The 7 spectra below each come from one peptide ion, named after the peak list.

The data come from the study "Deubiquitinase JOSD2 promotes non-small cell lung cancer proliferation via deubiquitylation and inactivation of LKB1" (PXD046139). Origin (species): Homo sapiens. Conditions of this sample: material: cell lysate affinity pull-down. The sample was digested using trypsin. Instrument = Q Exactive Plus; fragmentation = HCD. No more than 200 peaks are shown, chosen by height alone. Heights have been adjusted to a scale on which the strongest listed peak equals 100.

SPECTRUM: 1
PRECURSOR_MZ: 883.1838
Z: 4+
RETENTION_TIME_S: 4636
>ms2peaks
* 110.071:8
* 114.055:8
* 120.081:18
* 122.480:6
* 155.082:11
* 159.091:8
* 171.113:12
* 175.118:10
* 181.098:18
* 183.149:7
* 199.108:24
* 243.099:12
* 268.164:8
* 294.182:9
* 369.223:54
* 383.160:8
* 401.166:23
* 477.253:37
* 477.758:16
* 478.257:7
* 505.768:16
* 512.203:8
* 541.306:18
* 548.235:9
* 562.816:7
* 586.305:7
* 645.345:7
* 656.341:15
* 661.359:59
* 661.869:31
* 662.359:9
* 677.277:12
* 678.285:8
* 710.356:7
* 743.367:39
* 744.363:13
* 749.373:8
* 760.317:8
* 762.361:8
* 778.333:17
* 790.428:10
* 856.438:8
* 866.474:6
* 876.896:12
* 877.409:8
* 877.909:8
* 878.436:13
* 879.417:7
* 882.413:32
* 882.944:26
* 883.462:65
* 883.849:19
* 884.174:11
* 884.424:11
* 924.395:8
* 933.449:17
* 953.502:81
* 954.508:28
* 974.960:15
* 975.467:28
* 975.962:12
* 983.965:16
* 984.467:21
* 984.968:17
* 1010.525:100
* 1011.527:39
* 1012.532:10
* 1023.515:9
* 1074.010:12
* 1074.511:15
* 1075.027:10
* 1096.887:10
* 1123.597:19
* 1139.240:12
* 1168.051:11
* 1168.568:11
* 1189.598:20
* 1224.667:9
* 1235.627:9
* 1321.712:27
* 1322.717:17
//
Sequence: [Acetyl]-AEPTSDFETPIGWHASPELTPTLGPLSDTAPPR
Probability: 90%
Matched peaks:
imm(H): 110.071
b1: 114.055
imm(F): 120.081
internal GP: 155.082
imm(W): 159.091
internal IG: 171.113
y1: 175.118
internal PT-H2O: 181.098
internal PT: 199.108
b2: 243.099
internal PIG: 268.164
y3: 369.223
internal PTSD: 401.166
y9++: 477.253
y9++ isotope: 477.758
y9++ 2nd isotope: 478.257
y10++: 505.768
y5: 541.306
internal PTSDF: 548.235
y6: 656.341
y13++: 661.359
internal PTSDFE: 677.277
internal PTSDFE isotope: 678.285
y7: 743.367
y8: 856.438
b17-H2O++: 924.395
y9: 953.502
y9 isotope: 954.508
y10: 1010.525
y10 isotope: 1011.527
y10 2nd isotope: 1012.532
y11: 1123.597
y12: 1224.667
y13: 1321.712
y13 isotope: 1322.717

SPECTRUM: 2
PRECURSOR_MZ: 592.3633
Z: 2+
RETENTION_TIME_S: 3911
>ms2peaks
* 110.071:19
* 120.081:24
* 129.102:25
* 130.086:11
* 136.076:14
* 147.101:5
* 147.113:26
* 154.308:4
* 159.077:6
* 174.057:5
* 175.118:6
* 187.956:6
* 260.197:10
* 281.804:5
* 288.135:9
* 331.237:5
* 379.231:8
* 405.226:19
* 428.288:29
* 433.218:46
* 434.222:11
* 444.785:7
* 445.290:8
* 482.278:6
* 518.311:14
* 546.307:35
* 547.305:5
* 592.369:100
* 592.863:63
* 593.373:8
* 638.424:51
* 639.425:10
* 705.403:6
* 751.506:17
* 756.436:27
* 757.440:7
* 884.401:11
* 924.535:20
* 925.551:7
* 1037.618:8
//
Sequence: [Gln->pyro-Glu]-QLAHLPLPALK
Probability: 99%
Matched peaks:
imm(H): 110.071
y1-H2O: 129.102
y1-NH3: 130.086
y1: 147.113
y2: 260.197
y3: 331.237
internal PLPA: 379.231
a4: 405.226
y4: 428.288
b4: 433.218
b4 isotope: 434.222
y8++: 444.785
y8++ isotope: 445.290
a5: 518.311
b5: 546.307
b5 isotope: 547.305
y6: 638.424
y6 isotope: 639.425
y7: 751.506
b7: 756.436
b7 isotope: 757.440
b9: 924.535
b10: 1037.618

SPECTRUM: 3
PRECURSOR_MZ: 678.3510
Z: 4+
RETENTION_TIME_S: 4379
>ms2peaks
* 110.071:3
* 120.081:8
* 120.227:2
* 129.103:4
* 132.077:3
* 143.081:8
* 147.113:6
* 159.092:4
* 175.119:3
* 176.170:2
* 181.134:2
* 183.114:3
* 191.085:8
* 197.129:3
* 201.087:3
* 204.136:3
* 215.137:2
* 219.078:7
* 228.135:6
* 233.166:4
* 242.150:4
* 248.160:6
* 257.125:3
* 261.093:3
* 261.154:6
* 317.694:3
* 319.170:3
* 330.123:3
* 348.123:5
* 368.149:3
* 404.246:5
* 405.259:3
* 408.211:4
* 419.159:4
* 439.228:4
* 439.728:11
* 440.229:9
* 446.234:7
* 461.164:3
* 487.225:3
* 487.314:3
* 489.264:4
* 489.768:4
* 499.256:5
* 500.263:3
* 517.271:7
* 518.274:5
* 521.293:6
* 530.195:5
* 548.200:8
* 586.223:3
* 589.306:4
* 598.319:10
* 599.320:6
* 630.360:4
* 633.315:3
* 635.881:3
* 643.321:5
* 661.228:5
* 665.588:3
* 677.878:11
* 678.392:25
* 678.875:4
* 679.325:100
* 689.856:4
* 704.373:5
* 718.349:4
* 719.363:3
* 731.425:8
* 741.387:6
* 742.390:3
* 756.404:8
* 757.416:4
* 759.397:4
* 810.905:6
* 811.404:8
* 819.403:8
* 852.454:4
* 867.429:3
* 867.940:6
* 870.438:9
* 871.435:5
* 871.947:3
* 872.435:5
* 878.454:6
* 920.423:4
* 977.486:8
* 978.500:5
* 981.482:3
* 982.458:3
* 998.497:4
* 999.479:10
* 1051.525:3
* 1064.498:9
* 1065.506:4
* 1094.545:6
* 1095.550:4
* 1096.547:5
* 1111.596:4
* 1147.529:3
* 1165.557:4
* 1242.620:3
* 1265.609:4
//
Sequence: RNHLIEDVLNQLSQFENEDLRK
Probability: 90%
Matched peaks:
imm(H): 110.071
imm(F): 120.081
y1-H2O: 129.103
y1: 147.113
b4++: 261.154
b5++: 317.694
b3: 408.211
b7++: 439.728
b7++ isotope: 440.229
b8++: 489.264
b8++ isotope: 489.768
b4: 521.293
y10++: 633.315
y11++: 689.856
y6-H2O: 756.404
y13++: 810.905
y13++ isotope: 811.404
y14++: 867.429
b7: 878.454
y10: 1265.609

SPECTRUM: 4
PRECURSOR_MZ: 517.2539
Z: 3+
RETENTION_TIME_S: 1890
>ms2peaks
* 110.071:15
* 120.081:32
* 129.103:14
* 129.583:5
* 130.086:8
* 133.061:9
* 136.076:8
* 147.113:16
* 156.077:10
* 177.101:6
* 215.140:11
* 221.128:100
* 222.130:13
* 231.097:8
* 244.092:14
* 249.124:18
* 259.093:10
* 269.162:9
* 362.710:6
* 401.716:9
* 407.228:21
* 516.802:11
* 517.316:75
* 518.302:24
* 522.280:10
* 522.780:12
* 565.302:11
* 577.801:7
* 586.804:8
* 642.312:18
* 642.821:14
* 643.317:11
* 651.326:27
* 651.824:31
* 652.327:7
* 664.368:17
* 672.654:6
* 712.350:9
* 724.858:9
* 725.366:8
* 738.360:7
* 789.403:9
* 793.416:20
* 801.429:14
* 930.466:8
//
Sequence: TFEELEHVSAPYK
Probability: 99%
Matched peaks:
imm(H): 110.071
imm(F): 120.081
y1-H2O: 129.103
y1-NH3: 130.086
imm(Y): 136.076
y1: 147.113
a2: 221.128
a2 isotope: 222.130
internal EE-CO: 231.097
b2: 249.124
internal EE: 259.093
y3: 407.228
y9++: 522.280
y9++ isotope: 522.780
y5: 565.302
y10-H2O++: 577.801
y10++: 586.804
y11-H2O++: 642.312
y11++: 651.326
y11++ isotope: 651.824
y11++ 2nd isotope: 652.327
y6: 664.368
y12++: 724.858
y12++ isotope: 725.366
y7: 801.429
y8: 930.466

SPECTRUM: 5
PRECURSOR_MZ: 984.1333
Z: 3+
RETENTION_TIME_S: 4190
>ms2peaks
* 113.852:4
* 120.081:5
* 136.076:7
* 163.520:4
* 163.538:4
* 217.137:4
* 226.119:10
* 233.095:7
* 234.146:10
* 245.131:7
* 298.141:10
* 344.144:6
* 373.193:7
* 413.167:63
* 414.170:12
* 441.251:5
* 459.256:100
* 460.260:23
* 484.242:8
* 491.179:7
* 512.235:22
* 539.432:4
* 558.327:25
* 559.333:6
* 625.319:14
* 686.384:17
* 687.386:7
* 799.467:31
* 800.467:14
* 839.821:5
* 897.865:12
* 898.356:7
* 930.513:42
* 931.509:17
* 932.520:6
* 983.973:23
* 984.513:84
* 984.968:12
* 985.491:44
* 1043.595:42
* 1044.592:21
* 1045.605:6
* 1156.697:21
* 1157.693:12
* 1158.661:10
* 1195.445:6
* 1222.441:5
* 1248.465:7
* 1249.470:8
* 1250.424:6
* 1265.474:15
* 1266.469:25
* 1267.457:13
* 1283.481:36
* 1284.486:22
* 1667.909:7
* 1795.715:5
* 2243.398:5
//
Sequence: TMEEYNNDNTAPAEDVIIMIQVPQSK
Probability: 90%
Matched peaks:
imm(Y): 136.076
internal IM-CO: 217.137
internal PQ: 226.119
b2: 233.095
y2: 234.146
internal IM: 245.131
internal PAE: 298.141
internal EDV: 344.144
internal MIQ: 373.193
internal PAED: 413.167
internal PAED isotope: 414.170
y4-H2O: 441.251
y4: 459.256
y4 isotope: 460.260
b4: 491.179
internal PAEDV: 512.235
y5: 558.327
y5 isotope: 559.333
internal PAEDVI: 625.319
y6: 686.384
y6 isotope: 687.386
y7: 799.467
y7 isotope: 800.467
y8: 930.513
y8 isotope: 931.509
y8 2nd isotope: 932.520
y9: 1043.595
y9 isotope: 1044.592
y9 2nd isotope: 1045.605
y10: 1156.697
y10 isotope: 1157.693
b11-H2O: 1265.474
b11-NH3: 1266.469
b11: 1283.481
b11 isotope: 1284.486
y15: 1667.909

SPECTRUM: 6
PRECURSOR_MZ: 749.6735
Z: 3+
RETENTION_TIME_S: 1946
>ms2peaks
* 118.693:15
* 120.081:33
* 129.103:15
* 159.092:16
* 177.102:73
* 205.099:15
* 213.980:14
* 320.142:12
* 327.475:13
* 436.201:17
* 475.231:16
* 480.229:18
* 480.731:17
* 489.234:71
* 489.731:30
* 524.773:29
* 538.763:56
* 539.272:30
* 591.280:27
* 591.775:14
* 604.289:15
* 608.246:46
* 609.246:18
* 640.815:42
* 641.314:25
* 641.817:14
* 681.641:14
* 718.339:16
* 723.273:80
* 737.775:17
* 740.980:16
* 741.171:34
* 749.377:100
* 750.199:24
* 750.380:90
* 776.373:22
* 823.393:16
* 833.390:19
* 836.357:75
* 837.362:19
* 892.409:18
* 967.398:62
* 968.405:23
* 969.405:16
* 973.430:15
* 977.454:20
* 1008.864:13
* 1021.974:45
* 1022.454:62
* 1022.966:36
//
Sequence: GFPYGHLHASNVMLDGDTC[Carbamidomethyl]R
Probability: 90%
Matched peaks:
imm(F): 120.081
a2: 177.102
b2: 205.099
y3: 436.201
b11++: 591.280
y5: 608.246
y5 isotope: 609.246
b12++: 640.815
b12++ isotope: 641.314
b12++ 2nd isotope: 641.817
y18+++: 681.641
y6: 723.273
y7: 836.357
y7 isotope: 837.362
y8: 967.398
y8 isotope: 968.405
y8 2nd isotope: 969.405
y17++: 973.430
y18++: 1021.974

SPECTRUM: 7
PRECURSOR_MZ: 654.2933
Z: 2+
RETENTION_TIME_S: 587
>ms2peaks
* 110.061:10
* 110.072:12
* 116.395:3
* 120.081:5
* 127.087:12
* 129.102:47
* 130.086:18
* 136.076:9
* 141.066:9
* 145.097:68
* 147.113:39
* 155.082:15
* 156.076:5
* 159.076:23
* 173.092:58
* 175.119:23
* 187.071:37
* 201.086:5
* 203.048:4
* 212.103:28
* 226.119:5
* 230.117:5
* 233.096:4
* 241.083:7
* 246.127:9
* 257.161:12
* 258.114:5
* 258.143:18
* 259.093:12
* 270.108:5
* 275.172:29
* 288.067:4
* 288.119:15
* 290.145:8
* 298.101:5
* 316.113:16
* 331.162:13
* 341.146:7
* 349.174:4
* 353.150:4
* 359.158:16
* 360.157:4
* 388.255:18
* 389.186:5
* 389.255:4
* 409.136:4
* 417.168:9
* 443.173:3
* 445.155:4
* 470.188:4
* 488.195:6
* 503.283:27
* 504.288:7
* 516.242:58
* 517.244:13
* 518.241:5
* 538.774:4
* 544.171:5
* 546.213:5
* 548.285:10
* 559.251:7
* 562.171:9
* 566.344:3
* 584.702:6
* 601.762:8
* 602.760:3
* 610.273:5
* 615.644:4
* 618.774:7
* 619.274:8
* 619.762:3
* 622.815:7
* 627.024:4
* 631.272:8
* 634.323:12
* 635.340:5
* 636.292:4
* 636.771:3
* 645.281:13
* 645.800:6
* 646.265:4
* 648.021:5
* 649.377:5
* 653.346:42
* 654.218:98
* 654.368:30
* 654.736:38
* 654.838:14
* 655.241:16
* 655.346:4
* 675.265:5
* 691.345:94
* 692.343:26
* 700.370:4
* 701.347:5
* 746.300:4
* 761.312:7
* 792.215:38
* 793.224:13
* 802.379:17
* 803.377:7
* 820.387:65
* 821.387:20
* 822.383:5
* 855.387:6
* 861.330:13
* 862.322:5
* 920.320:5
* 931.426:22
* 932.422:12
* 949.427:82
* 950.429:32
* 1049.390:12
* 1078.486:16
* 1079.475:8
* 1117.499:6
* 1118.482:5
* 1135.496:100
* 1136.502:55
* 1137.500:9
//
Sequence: ATGEEEGMDIQK
Probability: 99%
Matched peaks:
y1-H2O: 129.102
y1-NH3: 130.086
internal TG-H2O: 141.066
a2: 145.097
y1: 147.113
b2-H2O: 155.082
internal TG: 159.076
b2: 173.092
internal GE: 187.071
b3-H2O: 212.103
b3: 230.117
internal EE-H2O: 241.083
y2-H2O: 257.161
y2-NH3: 258.143
internal EE: 259.093
internal TGE-H2O: 270.108
y2: 275.172
internal TGE: 288.119
internal GEE-H2O: 298.101
internal GEE: 316.113
a4: 331.162
b4-H2O: 341.146
b4: 359.158
internal MDI: 360.157
y3: 388.255
y3 isotope: 389.255
internal GEEE: 445.155
b5-H2O: 470.188
b5: 488.195
y4: 503.283
y4 isotope: 504.288
y10-H2O++: 559.251
y11++: 618.774
y11++ isotope: 619.274
y5: 634.323
precursor-H2O++: 645.281
y6: 691.345
y6 isotope: 692.343
y7-H2O: 802.379
y7-H2O isotope: 803.377
y7: 820.387
y7 isotope: 821.387
y7 2nd isotope: 822.383
b9: 920.320
y8-H2O: 931.426
y8-H2O isotope: 932.422
y8: 949.427
y8 isotope: 950.429
y10: 1135.496
y10 isotope: 1136.502
y10 2nd isotope: 1137.500